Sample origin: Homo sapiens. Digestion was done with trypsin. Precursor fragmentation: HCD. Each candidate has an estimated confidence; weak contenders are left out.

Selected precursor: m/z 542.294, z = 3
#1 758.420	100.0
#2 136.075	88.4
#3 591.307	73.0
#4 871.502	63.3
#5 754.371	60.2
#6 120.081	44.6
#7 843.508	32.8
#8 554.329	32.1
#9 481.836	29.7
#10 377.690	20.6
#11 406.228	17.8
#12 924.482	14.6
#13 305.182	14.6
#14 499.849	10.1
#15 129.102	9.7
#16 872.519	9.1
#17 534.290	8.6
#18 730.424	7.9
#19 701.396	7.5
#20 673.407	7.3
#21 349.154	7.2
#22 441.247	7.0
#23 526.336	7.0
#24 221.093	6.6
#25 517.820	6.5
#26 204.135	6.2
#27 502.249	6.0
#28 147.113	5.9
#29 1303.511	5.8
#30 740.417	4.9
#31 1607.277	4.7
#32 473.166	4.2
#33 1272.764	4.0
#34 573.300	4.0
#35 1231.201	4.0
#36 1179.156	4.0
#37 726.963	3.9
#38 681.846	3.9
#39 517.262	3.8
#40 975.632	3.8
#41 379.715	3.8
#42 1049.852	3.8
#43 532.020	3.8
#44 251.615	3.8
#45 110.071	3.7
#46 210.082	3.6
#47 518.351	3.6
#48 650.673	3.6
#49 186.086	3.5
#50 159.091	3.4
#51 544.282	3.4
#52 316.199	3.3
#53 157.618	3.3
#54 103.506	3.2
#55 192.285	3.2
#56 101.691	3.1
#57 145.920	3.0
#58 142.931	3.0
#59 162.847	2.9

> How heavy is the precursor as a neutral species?
That works out to 1623.860 Da: (m/z − 1.00728) × 3.

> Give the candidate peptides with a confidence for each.
- [Acetyl]-LREIFGLYGQTTGK - 0.99

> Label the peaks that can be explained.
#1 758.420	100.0 [b6]
#2 136.075	88.4 [immonium Y]
#3 591.307	73.0 [y6]
#4 871.502	63.3 [b7]
#5 754.371	60.2 [y7]
#6 120.081	44.6 [immonium F]
#7 843.508	32.8 [a7]
#8 554.329	32.1 [b4]
#9 481.836	29.7 [?]
#10 377.690	20.6 [y7++]
#11 406.228	17.8 [y4]
#12 924.482	14.6 [y9]
#13 305.182	14.6 [y3]
#14 499.849	10.1 [?]
#15 129.102	9.7 [y1-H2O]
#16 872.519	9.1 [?]
#17 534.290	8.6 [y5]
#18 730.424	7.9 [a6]
#19 701.396	7.5 [b5]
#20 673.407	7.3 [a5]
#21 349.154	7.2 [YGQ internal]
#22 441.247	7.0 [b3]
#23 526.336	7.0 [a4]
#24 221.093	6.6 [YG internal]
#25 517.820	6.5 [?]
#26 204.135	6.2 [y2]
#27 502.249	6.0 [?]
#28 147.113	5.9 [y1]
#29 1303.511	5.8 [?]
#30 740.417	4.9 [b6-H2O]
#31 1607.277	4.7 [?]
#32 473.166	4.2 [?]
#33 1272.764	4.0 [?]
#34 573.300	4.0 [y6-H2O]
#35 1231.201	4.0 [?]
#36 1179.156	4.0 [?]
#37 726.963	3.9 [?]
#38 681.846	3.9 [?]
#39 517.262	3.8 [y5-NH3]
#40 975.632	3.8 [?]
#41 379.715	3.8 [b6++]
#42 1049.852	3.8 [?]
#43 532.020	3.8 [?]
#44 251.615	3.8 [?]
#45 110.071	3.7 [?]
#46 210.082	3.6 [?]
#47 518.351	3.6 [?]
#48 650.673	3.6 [?]
#49 186.086	3.5 [GQ internal]
#50 159.091	3.4 [?]
#51 544.282	3.4 [?]
#52 316.199	3.3 [?]
#53 157.618	3.3 [?]
#54 103.506	3.2 [?]
#55 192.285	3.2 [?]
#56 101.691	3.1 [?]
#57 145.920	3.0 [?]
#58 142.931	3.0 [?]
#59 162.847	2.9 [?]

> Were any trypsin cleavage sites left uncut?
n = 1; after R2.

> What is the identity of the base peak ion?
It is b6 at m/z 758.420: the first 6 residues (LREIFG), charge 1+.

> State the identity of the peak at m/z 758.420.
Identity of m/z 758.420: b6 - the first 6 residues (LREIFG), charge 1+.